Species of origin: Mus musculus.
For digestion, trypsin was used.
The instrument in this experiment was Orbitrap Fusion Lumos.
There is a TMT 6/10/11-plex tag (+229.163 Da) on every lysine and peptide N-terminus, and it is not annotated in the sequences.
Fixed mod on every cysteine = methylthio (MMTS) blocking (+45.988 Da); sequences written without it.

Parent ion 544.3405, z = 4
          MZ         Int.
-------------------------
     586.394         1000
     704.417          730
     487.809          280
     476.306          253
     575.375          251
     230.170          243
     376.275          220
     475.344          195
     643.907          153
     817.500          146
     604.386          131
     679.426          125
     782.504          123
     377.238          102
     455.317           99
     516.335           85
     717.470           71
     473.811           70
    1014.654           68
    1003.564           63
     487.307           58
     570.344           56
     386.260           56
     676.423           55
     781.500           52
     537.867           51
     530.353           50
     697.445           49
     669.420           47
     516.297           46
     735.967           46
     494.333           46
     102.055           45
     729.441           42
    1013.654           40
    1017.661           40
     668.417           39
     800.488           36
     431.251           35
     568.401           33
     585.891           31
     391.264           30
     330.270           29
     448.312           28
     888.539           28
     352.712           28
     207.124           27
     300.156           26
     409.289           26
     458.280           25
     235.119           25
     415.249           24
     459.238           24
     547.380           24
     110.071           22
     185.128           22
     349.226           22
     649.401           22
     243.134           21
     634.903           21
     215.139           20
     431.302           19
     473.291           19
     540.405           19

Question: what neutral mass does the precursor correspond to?
The neutral mass is 2173.333 Da, from (m/z − 1.00728) × 4.

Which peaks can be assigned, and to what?
376.275 -> y1; 475.344 -> y2; 604.386 -> y3; 717.470 -> y4; 537.867 -> y5²⁺; 586.394 -> y6²⁺; 391.264 -> y6³⁺; 643.907 -> y7²⁺; 679.426 -> y8²⁺; 735.967 -> y9²⁺; 800.488 -> y10²⁺; 377.238 -> b1; 476.306 -> b2; 575.375 -> b3; 704.417 -> b4; 817.500 -> b5; 888.539 -> b6; 1003.564 -> b7; 729.441 -> b9²⁺; 634.903 -> y7-H2O²⁺; 448.312 -> a2; 547.380 -> a3; 676.423 -> a4; 185.128 -> internal LA; 215.139 -> internal EL-CO; 243.134 -> internal EL; 300.156 -> internal LAD; 455.317 -> internal PK; 568.401 -> internal PKL; 570.344 -> internal DPK; 697.445 -> internal PKLE; 102.055 -> imm. E; 230.170 -> intact tag

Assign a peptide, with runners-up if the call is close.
{"FVVELADPKLEVK": "99%"}

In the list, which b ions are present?
b1, b2, b3, b4, b5, b6, b7 and b9.

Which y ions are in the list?
y1, y2, y3, y4, y5, y6, y7, y8, y9 and y10.